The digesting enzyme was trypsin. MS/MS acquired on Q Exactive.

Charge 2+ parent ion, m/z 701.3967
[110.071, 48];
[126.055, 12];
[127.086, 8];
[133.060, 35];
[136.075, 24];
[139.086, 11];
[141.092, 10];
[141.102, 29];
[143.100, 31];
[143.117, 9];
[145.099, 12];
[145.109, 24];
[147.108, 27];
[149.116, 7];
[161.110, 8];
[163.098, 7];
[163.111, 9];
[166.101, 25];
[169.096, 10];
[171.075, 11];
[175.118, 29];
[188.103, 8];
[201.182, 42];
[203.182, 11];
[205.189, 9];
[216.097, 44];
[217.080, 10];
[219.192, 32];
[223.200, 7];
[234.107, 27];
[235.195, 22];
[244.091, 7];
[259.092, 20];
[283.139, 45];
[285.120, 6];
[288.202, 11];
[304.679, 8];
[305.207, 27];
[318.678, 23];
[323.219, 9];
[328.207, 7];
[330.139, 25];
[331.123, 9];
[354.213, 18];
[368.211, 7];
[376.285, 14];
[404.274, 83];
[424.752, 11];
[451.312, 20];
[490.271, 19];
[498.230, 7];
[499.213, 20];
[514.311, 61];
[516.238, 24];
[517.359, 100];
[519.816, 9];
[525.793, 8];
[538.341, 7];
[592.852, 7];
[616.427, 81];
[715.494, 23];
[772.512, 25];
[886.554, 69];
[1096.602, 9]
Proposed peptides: {"[+304.2054]-VLVVGNPANTN": "80%", "[+304.2054]-VIVVGNPANTN": "5%"}
Leucine and isoleucine cannot be told apart here.
What each peak is (best match):
517.359	b2
404.274	b1
616.427	b3
886.554	b6
283.139	internal NPA
216.097	y2-H2O
133.060	y1
141.102	internal PA-CO
234.107	y2
305.207	tag ion
772.512	b5
330.139	y3-H2O
516.238	y5
715.494	b4
499.213	y5-NH3
376.285	a1
169.096	internal PA
217.080	y2-NH3
331.123	y3-NH3
498.230	y5-H2O